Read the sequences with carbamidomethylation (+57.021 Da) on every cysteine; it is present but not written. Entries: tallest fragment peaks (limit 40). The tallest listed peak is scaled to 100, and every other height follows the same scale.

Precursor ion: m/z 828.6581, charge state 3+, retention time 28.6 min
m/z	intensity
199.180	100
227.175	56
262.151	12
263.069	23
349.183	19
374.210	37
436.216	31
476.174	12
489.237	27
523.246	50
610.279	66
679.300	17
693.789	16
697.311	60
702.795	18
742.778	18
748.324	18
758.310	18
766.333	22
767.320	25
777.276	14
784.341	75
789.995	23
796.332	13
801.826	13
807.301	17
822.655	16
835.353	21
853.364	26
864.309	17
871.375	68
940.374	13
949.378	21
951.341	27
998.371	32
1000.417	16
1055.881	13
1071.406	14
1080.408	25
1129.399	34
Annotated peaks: y2 (262.151); y3 (349.183); y4 (436.216); y5 (523.246); y6 (610.279); y7 (697.311); y8 (784.341); y9 (871.375); y10 (1000.417); y18^2+ (998.371); y19^2+ (1055.881); y20^2+ (1129.399); b2 (227.175); b3 (374.210); b4 (489.237); b12^2+ (742.778); b13^2+ (807.301); y7-H2O (679.300); y8-H2O (766.333); y8-NH3 (767.320); y9-H2O (853.364); y18-H3PO4^2+ (949.378); y20-H3PO4^2+ (1080.408); b12-H3PO4^2+ (693.789); b13-H3PO4^2+ (758.310); b14-H3PO4^2+ (801.826); a2 (199.180); p-H2O^3+ (822.655); int M[Oxidation]D (263.069)
Proposed peptides:
1. IIM[Oxidation]DPEKS[Phospho]EDDDESSSSSSSSR, probability 98%
Modifications: oxidation on M3 and phosphorylation on S8 | Formula: C92H151N26O50PS | Error: -0.2 ppm | Bond coverage: 12 of 21 | Observed mass: 2482.952 Da | Residues the ladder does not order: P5-D12, S21-R22

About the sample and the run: Taxon: Arabidopsis thaliana. Sample conditions: strain: Col-0; genotype: wild type; material: root; treatment: abscisic acid (ABA); dose: 50 µM; time: 0 min; extract: phosphopeptide enrichment (HAMMOC). The proteins had been digested by trypsin. Measured on Q Exactive (HCD).